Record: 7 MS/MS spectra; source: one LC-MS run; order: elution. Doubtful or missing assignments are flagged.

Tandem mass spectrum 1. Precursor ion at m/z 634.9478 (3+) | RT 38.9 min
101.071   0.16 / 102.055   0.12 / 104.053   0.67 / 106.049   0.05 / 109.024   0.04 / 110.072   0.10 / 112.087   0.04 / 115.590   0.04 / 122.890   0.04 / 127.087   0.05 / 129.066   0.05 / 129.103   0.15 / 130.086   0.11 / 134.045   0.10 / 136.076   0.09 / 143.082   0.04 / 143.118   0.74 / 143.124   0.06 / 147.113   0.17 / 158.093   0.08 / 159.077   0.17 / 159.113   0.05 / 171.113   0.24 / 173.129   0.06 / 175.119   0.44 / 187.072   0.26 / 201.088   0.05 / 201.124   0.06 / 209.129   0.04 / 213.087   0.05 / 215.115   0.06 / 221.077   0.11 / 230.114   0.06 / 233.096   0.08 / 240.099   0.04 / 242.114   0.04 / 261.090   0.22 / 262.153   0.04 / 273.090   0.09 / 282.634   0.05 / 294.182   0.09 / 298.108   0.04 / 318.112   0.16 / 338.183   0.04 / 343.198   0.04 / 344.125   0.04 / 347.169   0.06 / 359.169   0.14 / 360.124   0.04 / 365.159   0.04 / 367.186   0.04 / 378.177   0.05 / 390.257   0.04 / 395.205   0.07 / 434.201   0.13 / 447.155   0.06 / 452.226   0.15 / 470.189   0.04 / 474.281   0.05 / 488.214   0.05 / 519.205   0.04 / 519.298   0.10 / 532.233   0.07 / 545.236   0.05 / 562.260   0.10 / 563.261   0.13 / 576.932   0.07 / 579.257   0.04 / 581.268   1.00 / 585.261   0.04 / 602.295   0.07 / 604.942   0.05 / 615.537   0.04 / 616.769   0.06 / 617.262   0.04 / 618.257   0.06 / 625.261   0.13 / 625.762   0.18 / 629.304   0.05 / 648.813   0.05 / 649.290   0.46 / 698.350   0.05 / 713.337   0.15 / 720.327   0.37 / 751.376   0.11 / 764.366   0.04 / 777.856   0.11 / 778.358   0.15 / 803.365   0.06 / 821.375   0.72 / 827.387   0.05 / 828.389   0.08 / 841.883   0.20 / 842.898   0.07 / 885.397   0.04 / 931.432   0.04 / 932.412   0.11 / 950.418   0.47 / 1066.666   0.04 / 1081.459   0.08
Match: DN[Deamidated]LYKDAMETASQSGDR as its M+1 isotope
How sure: moderate
Close rivals: DNLYKDAMETASQSGDR as its M+2 isotope - very low
Deamidation and a 13C precursor both add about 1 Da.
Identified fragments, assuming the first:
175.119	y1
347.169	y3
434.201	y4
562.260	y5
649.290	y6
720.327	y7
950.418	y9
821.375	b7
1081.459	b9
158.093	y1-NH3
545.236	y5-NH3
932.412	y9-H2O
625.261	y12-H2O^2
625.762	y12-NH3^2
827.387	y15-H2O^2
885.397	y16-NH3^2
803.365	b7-H2O
532.233	b9-H2O^2
618.257	b11-H2O^2
318.112	internal DAM
447.155	internal DAME
101.071	immonium Q
102.055	immonium E
104.053	immonium M
112.087	immonium R-NH3
136.076	immonium Y
563.261	y5+i

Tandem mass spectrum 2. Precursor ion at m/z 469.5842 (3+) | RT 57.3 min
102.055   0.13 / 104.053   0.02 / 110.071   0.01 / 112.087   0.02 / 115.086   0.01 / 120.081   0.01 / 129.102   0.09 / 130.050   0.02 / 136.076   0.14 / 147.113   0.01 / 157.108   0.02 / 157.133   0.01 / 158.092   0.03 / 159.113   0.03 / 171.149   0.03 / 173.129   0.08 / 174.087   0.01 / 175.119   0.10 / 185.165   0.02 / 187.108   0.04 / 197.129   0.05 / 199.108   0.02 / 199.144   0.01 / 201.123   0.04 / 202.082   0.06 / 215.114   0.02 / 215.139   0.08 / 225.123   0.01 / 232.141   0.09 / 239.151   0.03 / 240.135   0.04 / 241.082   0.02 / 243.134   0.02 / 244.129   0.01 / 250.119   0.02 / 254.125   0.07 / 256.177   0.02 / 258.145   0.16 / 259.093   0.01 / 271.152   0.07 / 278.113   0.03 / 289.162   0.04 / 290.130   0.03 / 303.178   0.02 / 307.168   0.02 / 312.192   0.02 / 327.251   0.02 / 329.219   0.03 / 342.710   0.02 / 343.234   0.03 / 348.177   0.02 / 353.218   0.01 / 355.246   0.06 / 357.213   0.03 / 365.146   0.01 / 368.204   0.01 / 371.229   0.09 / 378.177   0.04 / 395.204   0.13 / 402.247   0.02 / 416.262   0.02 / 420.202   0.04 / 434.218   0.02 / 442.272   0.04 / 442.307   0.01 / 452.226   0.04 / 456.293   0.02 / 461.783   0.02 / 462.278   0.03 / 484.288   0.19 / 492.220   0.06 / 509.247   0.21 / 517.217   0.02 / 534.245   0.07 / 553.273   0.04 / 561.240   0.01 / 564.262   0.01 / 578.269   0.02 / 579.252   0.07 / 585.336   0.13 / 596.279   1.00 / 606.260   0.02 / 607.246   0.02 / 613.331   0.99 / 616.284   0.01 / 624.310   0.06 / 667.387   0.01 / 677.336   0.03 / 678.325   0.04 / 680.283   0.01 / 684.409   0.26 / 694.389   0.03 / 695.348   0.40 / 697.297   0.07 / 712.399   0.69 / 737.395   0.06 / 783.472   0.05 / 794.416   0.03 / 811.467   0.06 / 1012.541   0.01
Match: no peptide assigned

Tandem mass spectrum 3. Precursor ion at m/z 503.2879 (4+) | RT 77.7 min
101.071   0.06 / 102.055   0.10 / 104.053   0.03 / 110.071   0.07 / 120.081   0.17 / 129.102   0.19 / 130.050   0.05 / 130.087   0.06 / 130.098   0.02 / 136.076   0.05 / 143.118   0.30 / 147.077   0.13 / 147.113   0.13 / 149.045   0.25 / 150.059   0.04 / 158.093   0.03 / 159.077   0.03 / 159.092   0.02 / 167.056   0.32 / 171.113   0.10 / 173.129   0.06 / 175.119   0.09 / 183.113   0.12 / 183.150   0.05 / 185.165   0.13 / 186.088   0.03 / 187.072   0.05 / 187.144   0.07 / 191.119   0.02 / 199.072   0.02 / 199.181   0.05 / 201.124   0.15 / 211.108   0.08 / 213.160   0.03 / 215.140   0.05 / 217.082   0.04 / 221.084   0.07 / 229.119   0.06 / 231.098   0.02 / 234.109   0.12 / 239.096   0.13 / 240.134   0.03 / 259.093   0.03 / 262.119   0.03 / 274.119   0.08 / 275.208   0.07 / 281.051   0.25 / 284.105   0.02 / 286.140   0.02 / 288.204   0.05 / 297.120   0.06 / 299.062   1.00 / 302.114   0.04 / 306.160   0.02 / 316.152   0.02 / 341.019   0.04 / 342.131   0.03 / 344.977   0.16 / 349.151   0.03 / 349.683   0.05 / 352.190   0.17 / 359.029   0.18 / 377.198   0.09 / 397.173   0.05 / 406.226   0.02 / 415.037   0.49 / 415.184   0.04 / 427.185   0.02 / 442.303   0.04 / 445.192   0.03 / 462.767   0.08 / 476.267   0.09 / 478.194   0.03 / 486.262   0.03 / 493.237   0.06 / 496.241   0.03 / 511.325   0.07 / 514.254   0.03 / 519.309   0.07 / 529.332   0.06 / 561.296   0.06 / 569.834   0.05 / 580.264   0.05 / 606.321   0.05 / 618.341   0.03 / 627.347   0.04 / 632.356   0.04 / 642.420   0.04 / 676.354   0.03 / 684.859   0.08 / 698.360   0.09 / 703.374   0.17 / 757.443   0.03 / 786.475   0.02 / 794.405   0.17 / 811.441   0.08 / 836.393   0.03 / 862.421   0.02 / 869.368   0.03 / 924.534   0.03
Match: not identified

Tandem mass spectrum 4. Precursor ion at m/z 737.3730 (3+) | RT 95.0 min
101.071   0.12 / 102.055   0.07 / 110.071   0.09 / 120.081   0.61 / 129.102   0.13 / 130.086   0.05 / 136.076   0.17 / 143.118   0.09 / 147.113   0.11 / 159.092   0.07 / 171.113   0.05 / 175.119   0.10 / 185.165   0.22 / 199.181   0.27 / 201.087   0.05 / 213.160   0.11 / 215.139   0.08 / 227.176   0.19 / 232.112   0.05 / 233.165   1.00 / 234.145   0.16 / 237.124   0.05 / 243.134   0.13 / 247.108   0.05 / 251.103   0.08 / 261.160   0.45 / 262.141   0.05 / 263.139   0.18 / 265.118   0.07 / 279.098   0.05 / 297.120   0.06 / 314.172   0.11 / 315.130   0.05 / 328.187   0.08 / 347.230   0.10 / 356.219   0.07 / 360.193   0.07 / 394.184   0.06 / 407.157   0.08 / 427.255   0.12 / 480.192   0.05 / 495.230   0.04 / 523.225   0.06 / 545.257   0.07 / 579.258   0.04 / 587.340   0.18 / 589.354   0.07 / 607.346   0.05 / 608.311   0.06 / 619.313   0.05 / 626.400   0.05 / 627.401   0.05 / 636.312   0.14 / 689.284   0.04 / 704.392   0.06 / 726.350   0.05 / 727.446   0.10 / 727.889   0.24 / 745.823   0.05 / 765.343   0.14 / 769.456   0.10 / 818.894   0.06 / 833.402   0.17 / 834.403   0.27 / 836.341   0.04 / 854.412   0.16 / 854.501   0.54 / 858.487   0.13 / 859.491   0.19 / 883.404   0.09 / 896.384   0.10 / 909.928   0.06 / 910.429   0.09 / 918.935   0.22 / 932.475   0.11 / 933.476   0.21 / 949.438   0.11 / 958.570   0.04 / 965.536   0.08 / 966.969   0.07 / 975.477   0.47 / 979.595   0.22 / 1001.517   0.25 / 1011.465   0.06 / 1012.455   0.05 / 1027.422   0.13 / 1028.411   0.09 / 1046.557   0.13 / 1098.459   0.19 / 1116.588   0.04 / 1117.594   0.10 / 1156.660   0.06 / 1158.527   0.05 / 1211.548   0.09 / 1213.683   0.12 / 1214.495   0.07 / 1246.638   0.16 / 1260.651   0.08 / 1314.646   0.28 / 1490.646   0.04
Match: no confident match

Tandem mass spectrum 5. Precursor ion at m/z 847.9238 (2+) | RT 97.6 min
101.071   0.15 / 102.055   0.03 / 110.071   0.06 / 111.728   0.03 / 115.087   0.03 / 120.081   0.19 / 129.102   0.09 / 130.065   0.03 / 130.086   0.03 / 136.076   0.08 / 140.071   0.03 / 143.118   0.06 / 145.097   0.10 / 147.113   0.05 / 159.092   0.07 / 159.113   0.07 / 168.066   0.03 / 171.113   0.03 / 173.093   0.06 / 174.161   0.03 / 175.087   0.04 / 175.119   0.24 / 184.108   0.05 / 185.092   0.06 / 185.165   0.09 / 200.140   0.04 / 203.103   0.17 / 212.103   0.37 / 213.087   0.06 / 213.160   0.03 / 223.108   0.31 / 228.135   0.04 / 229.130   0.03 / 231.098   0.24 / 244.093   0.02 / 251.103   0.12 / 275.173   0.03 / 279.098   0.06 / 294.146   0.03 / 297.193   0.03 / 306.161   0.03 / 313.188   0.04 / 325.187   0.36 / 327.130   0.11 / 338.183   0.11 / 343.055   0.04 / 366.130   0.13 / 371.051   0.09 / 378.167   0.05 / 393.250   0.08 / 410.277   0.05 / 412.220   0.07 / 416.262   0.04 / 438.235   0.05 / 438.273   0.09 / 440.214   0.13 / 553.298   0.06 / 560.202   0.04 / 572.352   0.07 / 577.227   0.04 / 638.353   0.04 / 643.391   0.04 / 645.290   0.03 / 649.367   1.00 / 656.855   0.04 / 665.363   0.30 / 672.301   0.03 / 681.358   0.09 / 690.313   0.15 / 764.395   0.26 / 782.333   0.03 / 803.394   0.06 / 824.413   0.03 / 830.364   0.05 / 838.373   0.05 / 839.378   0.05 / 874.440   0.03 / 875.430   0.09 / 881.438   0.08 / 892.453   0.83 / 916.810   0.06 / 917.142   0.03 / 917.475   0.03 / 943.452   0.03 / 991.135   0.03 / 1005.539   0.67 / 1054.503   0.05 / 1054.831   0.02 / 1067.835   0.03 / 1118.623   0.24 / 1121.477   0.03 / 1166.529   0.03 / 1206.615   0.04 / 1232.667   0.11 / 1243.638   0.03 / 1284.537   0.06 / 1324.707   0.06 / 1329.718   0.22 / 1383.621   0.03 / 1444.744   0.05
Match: unidentified

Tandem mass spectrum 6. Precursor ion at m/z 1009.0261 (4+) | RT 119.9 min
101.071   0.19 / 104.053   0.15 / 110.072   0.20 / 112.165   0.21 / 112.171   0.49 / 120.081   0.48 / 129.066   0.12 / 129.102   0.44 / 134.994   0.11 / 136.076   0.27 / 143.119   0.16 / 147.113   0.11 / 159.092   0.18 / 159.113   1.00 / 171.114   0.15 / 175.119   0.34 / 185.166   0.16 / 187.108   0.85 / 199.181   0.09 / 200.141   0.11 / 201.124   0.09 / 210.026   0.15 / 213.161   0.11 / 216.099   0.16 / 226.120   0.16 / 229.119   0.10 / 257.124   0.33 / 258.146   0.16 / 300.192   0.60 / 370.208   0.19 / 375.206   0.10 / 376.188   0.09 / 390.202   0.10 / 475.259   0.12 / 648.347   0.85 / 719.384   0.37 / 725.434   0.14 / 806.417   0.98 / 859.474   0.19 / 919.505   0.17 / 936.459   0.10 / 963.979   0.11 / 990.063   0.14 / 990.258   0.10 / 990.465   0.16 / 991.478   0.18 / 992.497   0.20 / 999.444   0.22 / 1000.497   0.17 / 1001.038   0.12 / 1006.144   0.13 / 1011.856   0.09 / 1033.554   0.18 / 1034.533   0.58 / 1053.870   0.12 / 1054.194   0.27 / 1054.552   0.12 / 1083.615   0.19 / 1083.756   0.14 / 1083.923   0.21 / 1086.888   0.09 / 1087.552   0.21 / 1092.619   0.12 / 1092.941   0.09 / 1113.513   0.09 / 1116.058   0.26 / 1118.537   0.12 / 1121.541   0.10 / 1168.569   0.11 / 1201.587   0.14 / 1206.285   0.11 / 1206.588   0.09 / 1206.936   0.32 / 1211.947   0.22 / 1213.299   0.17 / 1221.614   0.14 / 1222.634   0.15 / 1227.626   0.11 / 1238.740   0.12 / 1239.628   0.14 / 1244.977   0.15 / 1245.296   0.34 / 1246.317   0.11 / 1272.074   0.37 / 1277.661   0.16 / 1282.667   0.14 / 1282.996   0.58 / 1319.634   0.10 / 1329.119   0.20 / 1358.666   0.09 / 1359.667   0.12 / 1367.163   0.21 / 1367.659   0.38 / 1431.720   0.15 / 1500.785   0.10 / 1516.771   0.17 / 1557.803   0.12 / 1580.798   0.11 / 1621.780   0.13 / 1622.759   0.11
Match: SVLVDFLVGAGIKPTSIVSYNHLGNNDGMNLSAPQTFR as its M+1 isotope
How sure: low
Close rivals: SVLVDFLVGAGIKPTSIVSYN[Deamidated]HLGNNDGMNLSAPQTFR - very low; SVLVDFLVGAGIKPTSIVSYNHLGN[Deamidated]NDGMNLSAPQTFR - very low; SVLVDFLVGAGIKPTSIVSYNHLGNN[Deamidated]DGMNLSAPQTFR - very low
Identified fragments, assuming the first:
175.119	y1
648.347	y5
719.384	y6
806.417	y7
919.505	y8
1033.554	y9
1221.614	y11
936.459	y17^2
1367.163	y25^2
1053.870	y30^3
1086.888	y31^3
1211.947	y34^3
1244.977	y35^3
1282.667	y36^3
187.108	b2
300.192	b3
1358.666	y25-NH3^2
159.113	a2
376.188	internal DFL
475.259	internal LVDF
101.071	immonium Q
104.053	immonium M
110.072	immonium H
120.081	immonium F
136.076	immonium Y
1282.996	y36^3+i
1367.659	y25^2+i

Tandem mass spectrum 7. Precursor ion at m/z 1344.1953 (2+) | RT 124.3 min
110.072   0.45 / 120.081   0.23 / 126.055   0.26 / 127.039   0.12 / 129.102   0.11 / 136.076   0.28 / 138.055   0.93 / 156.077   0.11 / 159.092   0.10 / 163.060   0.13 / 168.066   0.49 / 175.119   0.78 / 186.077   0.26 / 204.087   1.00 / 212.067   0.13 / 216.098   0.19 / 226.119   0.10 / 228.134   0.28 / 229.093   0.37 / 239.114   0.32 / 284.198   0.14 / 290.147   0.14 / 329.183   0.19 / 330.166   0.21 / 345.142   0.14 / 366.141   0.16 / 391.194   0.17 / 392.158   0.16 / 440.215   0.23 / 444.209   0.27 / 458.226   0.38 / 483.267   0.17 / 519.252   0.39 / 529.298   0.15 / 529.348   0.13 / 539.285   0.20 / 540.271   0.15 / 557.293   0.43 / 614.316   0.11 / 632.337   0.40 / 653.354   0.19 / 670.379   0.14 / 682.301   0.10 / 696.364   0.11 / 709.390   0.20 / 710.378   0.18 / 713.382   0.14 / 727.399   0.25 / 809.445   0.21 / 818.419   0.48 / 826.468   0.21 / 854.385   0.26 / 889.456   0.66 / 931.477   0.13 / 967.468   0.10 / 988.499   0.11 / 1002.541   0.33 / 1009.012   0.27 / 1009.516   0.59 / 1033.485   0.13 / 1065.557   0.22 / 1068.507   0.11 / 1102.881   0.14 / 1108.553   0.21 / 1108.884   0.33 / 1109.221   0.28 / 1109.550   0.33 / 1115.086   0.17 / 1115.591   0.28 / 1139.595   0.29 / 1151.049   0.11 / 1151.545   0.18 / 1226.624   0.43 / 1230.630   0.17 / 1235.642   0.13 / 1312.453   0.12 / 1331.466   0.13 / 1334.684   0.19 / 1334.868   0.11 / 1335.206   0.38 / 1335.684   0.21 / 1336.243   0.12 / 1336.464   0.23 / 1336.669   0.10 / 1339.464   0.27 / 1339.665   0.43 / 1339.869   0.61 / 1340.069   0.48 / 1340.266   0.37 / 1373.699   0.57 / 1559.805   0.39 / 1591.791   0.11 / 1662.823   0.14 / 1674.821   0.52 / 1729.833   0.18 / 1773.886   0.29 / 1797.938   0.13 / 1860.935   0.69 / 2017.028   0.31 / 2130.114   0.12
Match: VNTEILGVSVDSVFSHLAWVQTER as its M+1 isotope
How sure: very high
Identified fragments:
175.119	y1
632.337	y5
818.419	y6
889.456	y7
1002.541	y8
1139.595	y9
1226.624	y10
1373.699	y11
1559.805	y13
1674.821	y14
1773.886	y15
1860.935	y16
2017.028	y18
1009.012	y18^2
2130.114	y19
1065.557	y19^2
444.209	b4
557.293	b5
670.379	b6
727.399	b7
826.468	b8
1797.938	b17
539.285	b5-H2O
540.271	b5-NH3
653.354	b6-NH3
709.390	b7-H2O
710.378	b7-NH3
809.445	b8-NH3
529.298	a5
1334.684	prec-H2O^2
216.098	internal NT
228.134	internal VQ
284.198	internal ILG
329.183	internal VQT
345.142	internal NTE
458.226	internal NTEI
110.072	immonium H
120.081	immonium F
159.092	immonium W
1009.516	y18^2+i

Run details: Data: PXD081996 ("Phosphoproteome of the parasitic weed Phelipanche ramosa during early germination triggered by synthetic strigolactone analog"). Phenol protein extraction with phosphatase inhibitors, SP3 trypsin digestion, TiO2 phosphopeptide enrichment; nanoLC (PepMap Neo C18, 120 min gradient) on Orbitrap Exploris 240, data-dependent HCD, label-free. Experimental condition: organism: Phelipanche ramosa; material: seeds. The proteins underwent trypsin digestion. Spectra were recorded on Orbitrap Exploris 240 using HCD fragmentation.